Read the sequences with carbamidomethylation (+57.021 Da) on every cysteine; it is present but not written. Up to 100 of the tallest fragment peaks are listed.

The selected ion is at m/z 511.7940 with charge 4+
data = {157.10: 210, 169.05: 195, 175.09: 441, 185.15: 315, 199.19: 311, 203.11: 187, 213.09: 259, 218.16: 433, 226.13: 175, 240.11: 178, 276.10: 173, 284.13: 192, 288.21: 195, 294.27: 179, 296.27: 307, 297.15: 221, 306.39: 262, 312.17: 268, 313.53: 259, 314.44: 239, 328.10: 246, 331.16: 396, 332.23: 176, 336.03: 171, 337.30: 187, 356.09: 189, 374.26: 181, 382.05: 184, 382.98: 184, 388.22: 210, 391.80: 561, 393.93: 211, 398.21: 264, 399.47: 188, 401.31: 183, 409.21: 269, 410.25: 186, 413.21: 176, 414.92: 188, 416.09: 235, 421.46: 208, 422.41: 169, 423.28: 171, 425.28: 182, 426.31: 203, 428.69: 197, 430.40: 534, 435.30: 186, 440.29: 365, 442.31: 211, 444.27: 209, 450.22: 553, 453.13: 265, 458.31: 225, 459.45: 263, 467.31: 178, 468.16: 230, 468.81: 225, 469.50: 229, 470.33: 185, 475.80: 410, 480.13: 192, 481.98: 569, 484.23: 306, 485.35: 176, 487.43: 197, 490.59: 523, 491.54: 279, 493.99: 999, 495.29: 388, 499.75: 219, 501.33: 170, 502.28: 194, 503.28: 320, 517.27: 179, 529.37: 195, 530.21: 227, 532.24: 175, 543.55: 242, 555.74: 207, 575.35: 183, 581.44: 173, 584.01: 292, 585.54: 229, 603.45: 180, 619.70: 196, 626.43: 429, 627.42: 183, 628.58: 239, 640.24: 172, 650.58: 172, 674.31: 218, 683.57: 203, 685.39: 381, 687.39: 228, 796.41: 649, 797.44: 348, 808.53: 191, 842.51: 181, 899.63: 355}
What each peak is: 218.16: y2 +AK, 331.16: y3 +L, 430.40: y4 +V, 529.37: y5 +V, 626.43: y6 +P, 203.11: b2 +TT, 440.29: b12(3+), 175.09: a2, 627.42: y6 iso1
Peptide matches:
1. TTVKESATEEKLTPVVLAK	almost certain
Molecular formula: C90H158N22O31; Calculated monoisotopic mass: 2043.1463 Da; Error: +0.3 ppm; Bond coverage: 7 of 18; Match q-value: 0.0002; Protein's organism: Mus musculus; Observed mass: 2043.147 Da; Stretches of unproven order: V3-L12, A18-K19

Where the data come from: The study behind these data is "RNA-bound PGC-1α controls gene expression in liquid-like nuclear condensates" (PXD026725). The biological source of the sample is Mus musculus. Peptides were produced with trypsin as the protease. MS2 resolution: low (0.5 m/z tolerance).